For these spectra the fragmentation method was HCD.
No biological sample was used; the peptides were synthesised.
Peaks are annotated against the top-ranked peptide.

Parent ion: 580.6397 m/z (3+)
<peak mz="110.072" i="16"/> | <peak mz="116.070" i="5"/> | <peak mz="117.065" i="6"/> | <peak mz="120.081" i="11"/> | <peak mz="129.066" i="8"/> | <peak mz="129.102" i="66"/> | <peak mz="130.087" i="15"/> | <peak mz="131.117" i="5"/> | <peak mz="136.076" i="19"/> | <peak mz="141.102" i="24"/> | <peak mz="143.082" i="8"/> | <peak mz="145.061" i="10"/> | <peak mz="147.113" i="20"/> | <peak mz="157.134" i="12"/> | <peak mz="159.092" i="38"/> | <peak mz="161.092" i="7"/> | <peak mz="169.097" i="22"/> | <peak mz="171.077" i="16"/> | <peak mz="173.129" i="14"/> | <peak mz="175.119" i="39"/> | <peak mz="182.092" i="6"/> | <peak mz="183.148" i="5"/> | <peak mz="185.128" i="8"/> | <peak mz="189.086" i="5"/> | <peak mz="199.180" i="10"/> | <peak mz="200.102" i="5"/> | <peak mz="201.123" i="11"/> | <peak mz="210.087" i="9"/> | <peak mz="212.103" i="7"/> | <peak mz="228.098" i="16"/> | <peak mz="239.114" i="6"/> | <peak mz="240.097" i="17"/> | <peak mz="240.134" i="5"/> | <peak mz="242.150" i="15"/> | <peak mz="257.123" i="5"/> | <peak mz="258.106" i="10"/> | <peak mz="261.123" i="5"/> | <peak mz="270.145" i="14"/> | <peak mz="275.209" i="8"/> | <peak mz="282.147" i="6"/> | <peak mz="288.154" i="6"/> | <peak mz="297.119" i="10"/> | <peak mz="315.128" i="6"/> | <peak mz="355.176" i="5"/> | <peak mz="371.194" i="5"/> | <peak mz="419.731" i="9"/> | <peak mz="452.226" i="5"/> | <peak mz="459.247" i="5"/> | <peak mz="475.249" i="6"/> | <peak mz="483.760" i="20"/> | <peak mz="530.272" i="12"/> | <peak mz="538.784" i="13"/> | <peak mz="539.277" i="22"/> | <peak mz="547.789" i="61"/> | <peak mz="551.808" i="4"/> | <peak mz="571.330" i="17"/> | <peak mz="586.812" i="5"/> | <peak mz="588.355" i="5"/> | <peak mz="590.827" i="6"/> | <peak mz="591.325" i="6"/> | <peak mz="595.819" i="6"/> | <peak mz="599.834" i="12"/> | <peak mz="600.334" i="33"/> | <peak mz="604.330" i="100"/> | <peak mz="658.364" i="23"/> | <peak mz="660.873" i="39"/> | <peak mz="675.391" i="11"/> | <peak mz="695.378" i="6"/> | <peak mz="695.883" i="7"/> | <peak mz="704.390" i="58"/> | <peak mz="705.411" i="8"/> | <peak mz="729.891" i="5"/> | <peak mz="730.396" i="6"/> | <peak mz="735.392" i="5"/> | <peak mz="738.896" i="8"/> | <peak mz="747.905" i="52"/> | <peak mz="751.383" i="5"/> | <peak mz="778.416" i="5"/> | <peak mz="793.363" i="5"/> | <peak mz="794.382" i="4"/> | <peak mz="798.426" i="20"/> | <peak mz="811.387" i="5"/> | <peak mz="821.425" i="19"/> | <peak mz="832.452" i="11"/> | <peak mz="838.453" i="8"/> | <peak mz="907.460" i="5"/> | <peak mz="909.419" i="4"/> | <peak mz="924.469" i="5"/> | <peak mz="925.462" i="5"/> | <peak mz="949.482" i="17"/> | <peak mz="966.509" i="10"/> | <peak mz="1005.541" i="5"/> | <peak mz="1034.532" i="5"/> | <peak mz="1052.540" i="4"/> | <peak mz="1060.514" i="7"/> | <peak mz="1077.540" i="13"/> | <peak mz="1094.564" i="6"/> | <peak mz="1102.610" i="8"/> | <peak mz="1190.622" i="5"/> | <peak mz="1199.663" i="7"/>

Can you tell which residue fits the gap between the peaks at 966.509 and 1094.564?
Measured gap 128.055 versus residue mass 128.059: a match to glutamine (Q).

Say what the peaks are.
y1 +R = 175.12; y5 = 588.36; y6 +S = 675.39; y7 +Y = 838.45; y7²⁺ = 419.73; y8 +Q = 966.51; y8²⁺ = 483.76; y9 +Q = 1094.56; y9²⁺ = 547.79; y10²⁺ +I = 604.33; y11²⁺ +I = 660.87; y12²⁺ +S = 704.39; y13²⁺ +S = 747.91; y14²⁺ +T = 798.43; b2 +GS = 145.06; y5-NH3 = 571.33; y6-NH3 = 658.36; y7-NH3 = 821.43; y8-NH3 = 949.48; y8-NH3²⁺ = 475.25; y9-NH3 = 1077.54; y9-H2O²⁺ = 538.78; y9-NH3²⁺ = 539.28; y10-NH3 = 1190.62; y10-NH3²⁺ = 595.82; y12-H2O²⁺ = 695.38; y13-H2O²⁺ = 738.90; b3-H2O = 228.10; b4-H2O = 315.13; a2 = 117.07; internal-ST-CO = 161.09; internal-ST-H2O = 171.08; internal-SI-CO = 173.13; internal-ST = 189.09; internal-SI = 201.12; internal-IQ = 242.15; internal-QQ = 257.12; internal-SSI-H2O = 270.15; internal-SSI = 288.15; imm Y = 136.08; y12-H2O²⁺ isotope = 695.88

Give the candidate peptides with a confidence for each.
GSTSSIIQQYSGTRVR
Probability correct: 0.99

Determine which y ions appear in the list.
y1, y5, y6, y7, y8, y9, y10, y11, y12, y13 and y14.